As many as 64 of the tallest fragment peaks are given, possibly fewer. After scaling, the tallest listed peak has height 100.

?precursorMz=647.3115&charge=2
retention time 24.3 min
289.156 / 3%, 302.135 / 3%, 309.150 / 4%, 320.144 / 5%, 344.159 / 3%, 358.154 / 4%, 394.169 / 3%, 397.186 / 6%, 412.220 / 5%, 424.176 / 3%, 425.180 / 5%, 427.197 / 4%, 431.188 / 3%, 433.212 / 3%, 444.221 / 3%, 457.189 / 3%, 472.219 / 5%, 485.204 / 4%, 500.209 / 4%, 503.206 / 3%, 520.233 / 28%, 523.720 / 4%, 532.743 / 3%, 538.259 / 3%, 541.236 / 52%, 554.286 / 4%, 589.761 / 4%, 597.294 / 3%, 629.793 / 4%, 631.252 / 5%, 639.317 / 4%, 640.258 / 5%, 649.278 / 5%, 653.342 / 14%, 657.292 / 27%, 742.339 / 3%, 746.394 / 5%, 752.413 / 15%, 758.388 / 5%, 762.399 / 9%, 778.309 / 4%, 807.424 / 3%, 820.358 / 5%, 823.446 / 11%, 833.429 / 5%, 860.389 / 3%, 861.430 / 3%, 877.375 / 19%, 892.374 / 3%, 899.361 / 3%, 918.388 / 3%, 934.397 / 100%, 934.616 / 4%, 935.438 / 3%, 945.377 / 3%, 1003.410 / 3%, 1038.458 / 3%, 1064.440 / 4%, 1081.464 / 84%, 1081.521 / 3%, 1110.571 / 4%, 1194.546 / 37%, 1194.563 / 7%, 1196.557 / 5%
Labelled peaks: {"934.40": "y8+", "1081.46": "y9+", "541.24": "y9++", "1194.55": "y10+", "520.23": "y4+", "657.29": "y5+", "877.38": "y7+", "820.36": "y6+", "425.18": "int. FGGY", "320.14": "y5-H2O++", "1064.44": "y9-NH3+", "503.21": "y4-NH3+"}
Best match: VIFGGYHSEER, 0.99
Monoisotopic mass: 1292.6149 Da | Explained intensity: 62% | Bond coverage: 7 of 10 | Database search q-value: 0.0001 | Protein: Complement component c3b, tandem duplicate 2 (LOC116065646, A0A8C9XMR8) | Protein positions: 136-146 | Observed mass: 1292.608 Da | Order taken from the database: S8-R11

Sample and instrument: Enzyme: trypsin. The instrument used was timsTOF Pro.